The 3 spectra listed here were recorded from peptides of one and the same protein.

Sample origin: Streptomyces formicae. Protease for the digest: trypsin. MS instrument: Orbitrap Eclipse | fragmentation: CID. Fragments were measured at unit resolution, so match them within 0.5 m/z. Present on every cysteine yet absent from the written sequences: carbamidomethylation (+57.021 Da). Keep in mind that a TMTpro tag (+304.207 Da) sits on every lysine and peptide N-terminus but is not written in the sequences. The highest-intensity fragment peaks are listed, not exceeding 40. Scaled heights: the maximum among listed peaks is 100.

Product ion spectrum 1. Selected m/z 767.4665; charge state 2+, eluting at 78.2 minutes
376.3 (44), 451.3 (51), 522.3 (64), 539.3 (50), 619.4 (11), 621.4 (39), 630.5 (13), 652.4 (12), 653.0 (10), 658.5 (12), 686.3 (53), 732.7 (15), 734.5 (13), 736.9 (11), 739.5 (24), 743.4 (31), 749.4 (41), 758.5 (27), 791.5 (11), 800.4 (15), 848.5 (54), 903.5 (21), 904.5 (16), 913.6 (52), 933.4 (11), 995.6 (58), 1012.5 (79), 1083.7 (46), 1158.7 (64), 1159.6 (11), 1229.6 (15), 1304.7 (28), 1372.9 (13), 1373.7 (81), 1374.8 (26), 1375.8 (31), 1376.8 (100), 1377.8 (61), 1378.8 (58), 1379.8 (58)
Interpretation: AYFGGLVAK, 99%
Fragment matches: b7 = 1012.5 | y2 = 522.3 | y8 = 1158.7 | y7 = 995.6 | y6 = 848.5 | b3 = 686.3 | b6 = 913.6 | y1 = 451.3 | b2 = 539.3 | b8 = 1083.7 | b1 = 376.3 | y3 = 621.4 | b4 = 743.4 | parent-H2O(2+) = 758.5 | b5 = 800.4 | y4 = 734.5 | a3 = 658.5 | y5 = 791.5 | y8 M+1 = 1159.6

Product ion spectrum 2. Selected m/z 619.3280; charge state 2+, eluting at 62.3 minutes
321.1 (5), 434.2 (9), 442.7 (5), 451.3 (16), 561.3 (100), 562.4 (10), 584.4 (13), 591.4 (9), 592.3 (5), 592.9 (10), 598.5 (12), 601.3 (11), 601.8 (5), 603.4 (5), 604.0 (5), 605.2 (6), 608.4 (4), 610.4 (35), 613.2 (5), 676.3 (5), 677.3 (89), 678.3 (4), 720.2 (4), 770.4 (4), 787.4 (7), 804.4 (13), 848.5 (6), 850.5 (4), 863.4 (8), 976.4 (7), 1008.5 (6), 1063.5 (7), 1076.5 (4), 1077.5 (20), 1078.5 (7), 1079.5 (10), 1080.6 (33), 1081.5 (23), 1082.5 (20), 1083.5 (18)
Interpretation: EGADWLSR, 99%
Fragment matches: y4 = 561.3 | b4 = 677.3 | parent-H2O(2+) = 610.4 | y7 = 804.4 | b1 = 434.2 | b5 = 863.4 | b6 = 976.4 | b7 = 1063.5 | y7-NH3 = 787.4 | y5 = 676.3 | b4 M+1 = 678.3

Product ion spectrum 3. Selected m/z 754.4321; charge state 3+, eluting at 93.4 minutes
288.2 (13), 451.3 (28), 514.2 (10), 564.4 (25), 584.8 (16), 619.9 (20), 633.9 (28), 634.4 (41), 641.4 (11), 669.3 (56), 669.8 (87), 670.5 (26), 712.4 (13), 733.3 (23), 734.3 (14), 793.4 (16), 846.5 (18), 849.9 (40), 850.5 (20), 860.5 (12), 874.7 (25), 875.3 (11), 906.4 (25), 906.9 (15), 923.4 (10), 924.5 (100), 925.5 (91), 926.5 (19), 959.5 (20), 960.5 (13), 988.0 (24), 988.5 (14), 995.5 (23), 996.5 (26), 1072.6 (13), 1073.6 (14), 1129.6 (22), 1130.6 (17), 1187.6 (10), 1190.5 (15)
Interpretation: IEADLLLGHAPDVVPELR, 99%
Fragment matches: y8 = 924.5 | b10(2+) = 669.8 | b9(2+) = 634.4 | y8-H2O = 906.4 | b14(2+) = 874.7 | b16(2+) = 988.0 | y9 = 995.5 | b4 = 733.3 | b8 = 1129.6 | b6 = 959.5 | b5 = 846.5 | b8 M+1 = 1130.6 | b4 M+1 = 734.3 | y2 = 288.2 | y6 = 712.4 | b7 = 1072.6 | b6 M+1 = 960.5 | y4 = 514.2 | b15(2+) = 923.4

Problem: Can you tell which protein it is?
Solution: Signal transduction response regulator / Tetratricopeptide repeat-containing protein (KY5_3854c, A0A291QB55).

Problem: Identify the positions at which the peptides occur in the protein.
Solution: IEADLLLGHAPDVVPELR (161-178), AYFGGLVAK (660-668), EGADWLSR (727-734).

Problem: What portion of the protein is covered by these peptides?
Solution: That is 35 of 1133 residues, so 3%.